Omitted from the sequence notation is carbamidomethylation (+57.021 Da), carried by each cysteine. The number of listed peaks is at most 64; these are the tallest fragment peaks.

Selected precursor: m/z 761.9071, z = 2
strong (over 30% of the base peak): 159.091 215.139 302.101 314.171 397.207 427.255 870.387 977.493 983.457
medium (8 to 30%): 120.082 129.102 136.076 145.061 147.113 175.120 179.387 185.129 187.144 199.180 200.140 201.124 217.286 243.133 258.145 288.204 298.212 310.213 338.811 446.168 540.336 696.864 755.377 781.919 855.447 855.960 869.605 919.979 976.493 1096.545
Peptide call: AIELLSDYLETQK
Match probability: 90%
Competing matches: none
Monoisotopic mass: 1521.7926 Da; Error: +4.6 ppm; Taxon: Saccharomyces cerevisiae; Residues whose order the peaks leave open: A1-I2, S6-Q12
What each peak is:
ion	m/z
y1	147.113
y8	983.457
y9	1096.545
b2	185.129
b3	314.171
b4	427.255
b5	540.336
y1-18	129.102
y2-17	258.145
immonium Y	136.076

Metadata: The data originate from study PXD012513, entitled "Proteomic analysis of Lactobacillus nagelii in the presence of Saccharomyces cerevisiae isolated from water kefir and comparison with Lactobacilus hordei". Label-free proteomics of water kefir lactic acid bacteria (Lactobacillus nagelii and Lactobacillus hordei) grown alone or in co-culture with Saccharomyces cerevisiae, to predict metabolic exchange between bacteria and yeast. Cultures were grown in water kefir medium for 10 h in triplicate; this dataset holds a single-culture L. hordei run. Cultures TCA-precipitated, acetone washed, urea lysis with glass-bead disruption, DTT reduction, chloroacetamide alkylation, trypsin digestion, C18 desalting; nanoLC C18 120 min gradient on Q Exactive HF, data-dependent HCD, label-free. Recorded for this sample: organism: Liquorilactobacillus hordei; strain: TMW 1.1822; material: whole culture cells; treatment: none (single culture); time: 10 hour; medium: water kefir medium. Proteins were cut into peptides with trypsin. Precursors were fragmented using HCD; instrument: Q Exactive HF.